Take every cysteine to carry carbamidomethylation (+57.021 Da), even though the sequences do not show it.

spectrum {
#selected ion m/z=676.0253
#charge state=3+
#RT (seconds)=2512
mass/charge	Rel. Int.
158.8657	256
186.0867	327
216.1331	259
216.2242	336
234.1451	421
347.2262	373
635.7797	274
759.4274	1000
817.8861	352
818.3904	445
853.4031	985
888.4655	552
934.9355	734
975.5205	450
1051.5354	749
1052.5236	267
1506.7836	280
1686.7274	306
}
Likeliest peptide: LKQFTATGQYEGQNLLSK 0.90
Modifications: none
Theoretical neutral mass: 2025.0531 Da
Error: +0.5 ppm
Matched intensity: 49%
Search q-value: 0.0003
From protein: Alpha-mannosidase (ASPBRDRAFT_115517, A0A1L9UVH3)
Residues: 33-50
Protein's organism: Aspergillus brasiliensis
Neutral mass: 2025.054 Da
Fragment annotation: 234.1451 -> y_2 | 347.2262 -> y_3 | 759.4274 -> y_7 | 888.4655 -> y_8 | 1051.5354 -> y_9 | 975.5205 -> b_9 | 216.1331 -> y_2-H2O | 186.0867 -> int(GQ)

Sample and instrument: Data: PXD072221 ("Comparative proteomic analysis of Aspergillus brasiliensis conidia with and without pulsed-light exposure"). The sample was sourced from Aspergillus brasiliensis CBS 101740. Experimental condition: strain: CBS 101740; material: conidia; treatment: untreated control; dose: 0 J/cm2. The protein sample was treated with trypsin for digestion. Data acquired on Q Exactive HF.